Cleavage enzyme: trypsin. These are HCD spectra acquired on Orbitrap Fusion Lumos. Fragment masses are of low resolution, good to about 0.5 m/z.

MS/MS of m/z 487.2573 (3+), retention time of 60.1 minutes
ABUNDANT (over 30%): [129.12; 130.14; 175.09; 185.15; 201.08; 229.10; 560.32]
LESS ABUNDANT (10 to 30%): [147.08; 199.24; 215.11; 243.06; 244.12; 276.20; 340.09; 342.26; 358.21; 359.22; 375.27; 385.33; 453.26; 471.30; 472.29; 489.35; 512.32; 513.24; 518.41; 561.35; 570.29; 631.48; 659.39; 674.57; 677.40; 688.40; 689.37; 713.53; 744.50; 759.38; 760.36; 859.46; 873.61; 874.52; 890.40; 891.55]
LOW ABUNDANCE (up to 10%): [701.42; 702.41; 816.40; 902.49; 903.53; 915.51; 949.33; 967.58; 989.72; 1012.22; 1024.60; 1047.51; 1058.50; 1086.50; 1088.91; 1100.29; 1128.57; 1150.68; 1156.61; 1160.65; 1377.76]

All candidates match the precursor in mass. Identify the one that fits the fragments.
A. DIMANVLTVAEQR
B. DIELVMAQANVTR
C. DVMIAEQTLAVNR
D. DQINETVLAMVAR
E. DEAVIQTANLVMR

Option: B; peptide: DIELVMAQANVTR. How many b and y ions does each candidate match? 5 for A, 14 for B, 3 for C, 6 for D and 2 for E.

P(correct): 99%
Peak annotations:
y1: 175.09
a2: 201.08
b2: 229.10
y2: 276.20
b3-18: 340.09
b6-18^2: 342.26
b3: 358.21
y3: 375.27
b4-18: 453.26
b4: 471.30
y4: 489.35
y5: 560.32
y5 13C: 561.35
b5: 570.29
y6: 688.40
b6: 701.42
y7: 759.38
y8: 890.40
y9: 989.72